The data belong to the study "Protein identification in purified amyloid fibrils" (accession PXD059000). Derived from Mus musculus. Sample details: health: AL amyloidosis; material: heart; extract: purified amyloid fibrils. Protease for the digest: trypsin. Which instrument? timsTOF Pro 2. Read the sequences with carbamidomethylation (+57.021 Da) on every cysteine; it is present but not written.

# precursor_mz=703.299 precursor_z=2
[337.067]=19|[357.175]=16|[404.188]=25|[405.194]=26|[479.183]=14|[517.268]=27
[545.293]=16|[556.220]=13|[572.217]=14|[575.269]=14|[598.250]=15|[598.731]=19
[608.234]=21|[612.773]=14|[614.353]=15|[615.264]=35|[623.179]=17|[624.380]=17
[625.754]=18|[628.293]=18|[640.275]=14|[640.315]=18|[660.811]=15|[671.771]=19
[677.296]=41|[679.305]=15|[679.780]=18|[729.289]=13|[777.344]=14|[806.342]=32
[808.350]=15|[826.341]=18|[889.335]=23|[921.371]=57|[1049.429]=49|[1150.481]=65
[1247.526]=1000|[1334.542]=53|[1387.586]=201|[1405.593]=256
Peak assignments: 1247.53: y10; 1405.59: precursor; 1150.48: y9; 921.37: y7; 1334.54: y11; 1049.43: y8; 677.30: y5; 615.26: y10-H2O^2; 806.34: y6; 517.27: y4; 404.19: y3; 889.34: b8; 357.18: b4
Plausible peptides:
1. ASPTQDECLDNR, probability 99%
Elemental formula: C54H88N18O24S
Monoisotopic mass: 1404.5940 Da
Explained intensity: 73%
Species: Mus musculus